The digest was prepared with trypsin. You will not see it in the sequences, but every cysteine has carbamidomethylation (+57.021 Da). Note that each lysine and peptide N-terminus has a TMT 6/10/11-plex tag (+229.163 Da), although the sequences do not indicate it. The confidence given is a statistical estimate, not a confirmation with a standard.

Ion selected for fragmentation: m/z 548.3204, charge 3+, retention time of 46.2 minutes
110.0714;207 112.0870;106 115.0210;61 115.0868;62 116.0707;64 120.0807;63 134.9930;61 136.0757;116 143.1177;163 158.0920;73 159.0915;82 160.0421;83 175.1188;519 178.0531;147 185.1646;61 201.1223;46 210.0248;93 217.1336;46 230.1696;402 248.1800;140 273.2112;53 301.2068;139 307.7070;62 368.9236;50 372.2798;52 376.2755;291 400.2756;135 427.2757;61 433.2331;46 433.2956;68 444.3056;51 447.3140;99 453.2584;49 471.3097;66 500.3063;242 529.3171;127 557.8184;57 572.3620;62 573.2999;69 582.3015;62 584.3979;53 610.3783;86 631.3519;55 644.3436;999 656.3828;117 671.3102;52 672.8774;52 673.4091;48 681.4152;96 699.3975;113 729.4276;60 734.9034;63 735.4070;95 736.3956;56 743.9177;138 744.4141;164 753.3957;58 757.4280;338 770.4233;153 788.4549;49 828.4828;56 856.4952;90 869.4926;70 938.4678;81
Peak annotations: 644.3436 is b(4), 175.1188 is y(1), 230.1696 is cleaved tag, 757.4280 is b(5), 500.3063 is y(8)^2, 770.4233 is y(6)-NH3, 301.2068 is b(1), 400.2756 is b(2), 529.3171 is b(3), 656.3828 is y(5)-NH3, 112.0870 is imm. R-NH3, 856.4952 is b(6), 158.0920 is y(1)-NH3, 869.4926 is y(7)-NH3, 572.3620 is y(4), 427.2757 is y(3)-NH3, 557.8184 is y(9)^2, 273.2112 is a(1), 372.2798 is a(2), 444.3056 is y(3), 673.4091 is y(5)
Ranking:
1) AVEDLVNTQIRR [99%]
Modifications: only the fixed ones | Theoretical neutral mass: 1641.9365 Da | Stretches of unproven order: I10-R11